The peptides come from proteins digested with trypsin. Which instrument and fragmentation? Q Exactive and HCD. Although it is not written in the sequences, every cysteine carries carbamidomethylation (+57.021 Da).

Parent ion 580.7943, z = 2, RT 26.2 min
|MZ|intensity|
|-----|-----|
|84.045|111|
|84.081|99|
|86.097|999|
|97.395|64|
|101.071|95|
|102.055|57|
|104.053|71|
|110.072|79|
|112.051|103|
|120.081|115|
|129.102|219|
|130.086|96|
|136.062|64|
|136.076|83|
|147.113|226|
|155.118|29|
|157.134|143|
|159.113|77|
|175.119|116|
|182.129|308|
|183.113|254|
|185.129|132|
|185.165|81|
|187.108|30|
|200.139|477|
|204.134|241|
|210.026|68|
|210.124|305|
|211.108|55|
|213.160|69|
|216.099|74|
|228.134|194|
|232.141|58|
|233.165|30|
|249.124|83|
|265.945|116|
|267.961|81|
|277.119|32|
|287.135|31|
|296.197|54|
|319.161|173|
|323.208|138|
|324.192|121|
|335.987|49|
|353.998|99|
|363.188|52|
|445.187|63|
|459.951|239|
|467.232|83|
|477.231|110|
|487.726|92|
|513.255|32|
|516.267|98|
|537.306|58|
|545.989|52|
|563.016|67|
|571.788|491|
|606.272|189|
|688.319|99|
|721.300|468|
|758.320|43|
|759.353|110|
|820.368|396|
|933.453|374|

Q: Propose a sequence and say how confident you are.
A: QVIVDENSEK
Confidence: 99%

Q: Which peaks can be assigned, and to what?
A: 84.045 [Imm-E-H2O], 84.081 [Imm-K-NH3], 86.097 [Imm-L/I], 101.071 [a_1], 102.055 [Imm-E], 129.102 [y_1-H2O], 130.086 [y_1-NH3], 147.113 [y_1], 185.165 [internal VI-CO], 200.139 [a_2], 210.124 [b_2-H2O], 211.108 [b_2-NH3], 213.160 [internal VI], 228.134 [b_2], 323.208 [b_3-H2O], 324.192 [b_3-NH3], 363.188 [y_3], 467.232 [y_8²⁺], 477.231 [y_4], 537.306 [b_5-H2O], 571.788 [precursor-H2O²⁺], 606.272 [y_5], 721.300 [y_6], 820.368 [y_7], 933.453 [y_8]

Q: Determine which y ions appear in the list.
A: y1, y3, y4, y5, y6, y7 and y8.

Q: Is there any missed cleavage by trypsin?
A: Missed sites: 0.

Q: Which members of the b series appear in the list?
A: b2.